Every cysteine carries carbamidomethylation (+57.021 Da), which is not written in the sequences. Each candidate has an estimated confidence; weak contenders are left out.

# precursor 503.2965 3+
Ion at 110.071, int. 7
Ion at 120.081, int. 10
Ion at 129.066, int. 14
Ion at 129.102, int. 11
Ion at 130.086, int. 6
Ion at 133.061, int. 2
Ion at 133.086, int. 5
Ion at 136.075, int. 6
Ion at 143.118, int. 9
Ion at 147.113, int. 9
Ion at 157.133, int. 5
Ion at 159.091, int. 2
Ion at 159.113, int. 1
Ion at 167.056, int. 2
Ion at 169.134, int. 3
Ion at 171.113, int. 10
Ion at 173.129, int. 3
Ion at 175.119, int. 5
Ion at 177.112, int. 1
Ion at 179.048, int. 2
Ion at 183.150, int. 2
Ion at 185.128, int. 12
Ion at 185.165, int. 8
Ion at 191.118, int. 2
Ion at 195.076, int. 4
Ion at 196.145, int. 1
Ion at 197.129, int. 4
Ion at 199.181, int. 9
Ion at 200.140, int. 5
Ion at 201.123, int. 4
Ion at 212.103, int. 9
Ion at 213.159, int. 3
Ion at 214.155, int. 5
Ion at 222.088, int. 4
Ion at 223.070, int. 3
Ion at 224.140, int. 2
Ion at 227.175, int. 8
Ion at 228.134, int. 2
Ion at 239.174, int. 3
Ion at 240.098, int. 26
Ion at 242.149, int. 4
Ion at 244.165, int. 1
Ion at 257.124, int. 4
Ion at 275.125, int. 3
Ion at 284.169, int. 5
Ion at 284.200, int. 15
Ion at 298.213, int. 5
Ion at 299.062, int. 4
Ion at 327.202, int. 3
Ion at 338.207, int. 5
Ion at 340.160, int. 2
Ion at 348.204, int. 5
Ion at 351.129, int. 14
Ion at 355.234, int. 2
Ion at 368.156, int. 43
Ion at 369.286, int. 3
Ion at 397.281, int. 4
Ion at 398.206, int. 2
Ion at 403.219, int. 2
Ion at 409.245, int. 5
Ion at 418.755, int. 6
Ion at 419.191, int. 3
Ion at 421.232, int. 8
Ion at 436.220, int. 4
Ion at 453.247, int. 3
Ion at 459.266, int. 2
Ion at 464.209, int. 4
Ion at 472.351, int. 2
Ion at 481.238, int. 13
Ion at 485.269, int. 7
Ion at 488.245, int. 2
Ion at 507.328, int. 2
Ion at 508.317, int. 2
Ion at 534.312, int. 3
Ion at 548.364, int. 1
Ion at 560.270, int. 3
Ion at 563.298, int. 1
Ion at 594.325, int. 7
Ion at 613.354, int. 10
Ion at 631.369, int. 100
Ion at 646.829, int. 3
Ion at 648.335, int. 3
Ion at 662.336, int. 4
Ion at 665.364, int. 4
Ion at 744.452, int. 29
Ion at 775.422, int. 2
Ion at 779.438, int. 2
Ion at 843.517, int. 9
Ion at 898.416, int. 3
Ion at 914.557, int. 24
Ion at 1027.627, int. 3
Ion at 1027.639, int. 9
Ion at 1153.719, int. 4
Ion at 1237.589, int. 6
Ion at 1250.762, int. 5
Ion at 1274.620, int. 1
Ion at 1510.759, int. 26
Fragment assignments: 147.113: y(1) | 284.169: y(2) | 421.232: y(3) | 534.312: y(4) | 631.369: y(5) | 744.452: y(6) | 843.517: y(7) | 914.557: y(8) | 1027.639: y(9) | 240.098: b(2) | 368.156: b(3) | 481.238: b(4) | 594.325: b(5) | 665.364: b(6) | 129.102: y(1)-H2O | 130.086: y(1)-NH3 | 403.219: y(3)-H2O | 222.088: b(2)-H2O | 223.070: b(2)-NH3 | 351.129: b(3)-NH3 | 464.209: b(4)-NH3 | 648.335: b(6)-NH3 | 212.103: a(2) | 340.160: a(3) | 453.247: a(4) | 143.118: internal AV-CO | 157.133: internal LA-CO | 171.113: internal AV | 185.128: internal LA | 185.165: internal VI-CO | 199.181: internal LL-CO | 213.159: internal VI | 214.155: internal QL-CO | 227.175: internal LL | 242.149: internal QL | 257.124: internal QQ | 275.125: internal HH | 298.213: internal LLA | 348.204: internal PLH | 355.234: internal QLL | 397.281: internal LLAV | 110.071: imm. H
Putative peptide: [-17.0265]-QQQLLAVIPLHHK (0.99)
Mods: cyclisation to pyroglutamate on the N-terminus; Formula: C70H114N20O17; Theoretical neutral mass: 1506.8671 Da; Mass error: +0.4 ppm; Intensity explained: 66%; Cleavages seen: 11 of 12; Protein match: Protein ABIL1 (ABIL1, Q8S8M5); Location: 125-137; Organism: Arabidopsis thaliana; Observed mass: 1506.868 Da; Stretches of unproven order: Q1-Q2

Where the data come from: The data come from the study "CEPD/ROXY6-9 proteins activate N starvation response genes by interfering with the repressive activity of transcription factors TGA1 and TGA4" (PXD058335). The sample derives from Arabidopsis thaliana. Conditions of this sample: strain: Col-0; material: root; treatment: biotin 150 µM, 1 h; extract: streptavidin pull-down of biotinylated proteins. Protein digestion was performed with trypsin. Measured on Q Exactive HF. Charge deconvolution was applied to those fragments whose charge was readable.